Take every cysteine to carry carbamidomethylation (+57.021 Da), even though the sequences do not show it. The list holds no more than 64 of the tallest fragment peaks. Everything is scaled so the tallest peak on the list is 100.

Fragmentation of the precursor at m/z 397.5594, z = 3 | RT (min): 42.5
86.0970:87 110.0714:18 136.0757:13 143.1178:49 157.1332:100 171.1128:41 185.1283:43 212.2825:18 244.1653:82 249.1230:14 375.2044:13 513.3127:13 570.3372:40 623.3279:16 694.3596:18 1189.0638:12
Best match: ALAIDHGPAGIR
Match probability: 90%
Not ruled out: -
PTMs: none
Formula: C52H87N17O15
Matched intensity: 68%
Assigned peaks:
513.31 → y5
570.34 → y6
185.13 → b2
157.13 → a2
143.12 → GI-CO internal
171.11 → GI internal
86.10 → L/I immonium
110.07 → H immonium

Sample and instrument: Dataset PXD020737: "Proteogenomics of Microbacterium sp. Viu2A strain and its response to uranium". The sample comes from Microbacterium sp. Sample details: strain: Viu2A. The sample was digested using trypsin. Source instrument: Q Exactive HF.